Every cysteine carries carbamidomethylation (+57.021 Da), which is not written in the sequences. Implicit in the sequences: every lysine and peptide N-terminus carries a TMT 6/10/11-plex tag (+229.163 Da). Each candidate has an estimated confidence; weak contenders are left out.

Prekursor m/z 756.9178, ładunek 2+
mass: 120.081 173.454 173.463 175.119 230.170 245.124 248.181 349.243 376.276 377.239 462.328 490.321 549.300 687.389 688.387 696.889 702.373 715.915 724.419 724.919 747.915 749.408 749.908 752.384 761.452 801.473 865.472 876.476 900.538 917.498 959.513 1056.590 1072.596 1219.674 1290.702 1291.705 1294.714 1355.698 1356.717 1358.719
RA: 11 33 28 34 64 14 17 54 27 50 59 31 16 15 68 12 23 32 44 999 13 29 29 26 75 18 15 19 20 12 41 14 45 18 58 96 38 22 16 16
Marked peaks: 120.08 is F immonium | 175.12 is y1 | 230.17 is tag ion | 245.12 is y2-NH3 | 349.24 is a1 | 377.24 is b1 | 462.33 is a2 | 490.32 is b2 | 549.30 is y5 | 688.39 is b4-CH4SO | 724.92 is precursor-CH4SO++ | 747.92 is precursor-H2O++ | 752.38 is b4 | 761.45 is y7 | 801.47 is b5-CH4SO | 865.47 is b5 | 876.48 is y8 | 900.54 is b6-CH4SO | 959.51 is y9-CH4SO | 1072.60 is y10-CH4SO
Sequence: FIM[+15.9949]DLVSSLSR (confidence 0.99)
Modified residues: oxidation on M3
Formula: C64[13C]4H114N15[15N]O20S
Share of listed intensity explained: 74%
Bond coverage: 7 of 10
Organism: Homo sapiens
Neutral mass: 1511.821 Da
Order not shown by the fragments: S7-S10

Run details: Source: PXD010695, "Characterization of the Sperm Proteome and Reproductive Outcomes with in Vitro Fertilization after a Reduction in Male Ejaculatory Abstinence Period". This sample is of Homo sapiens origin. The sample: material: sperm from semen; clinical group: normal. For digestion, trypsin was used. Instrument: Orbitrap Fusion; fragmentation: HCD.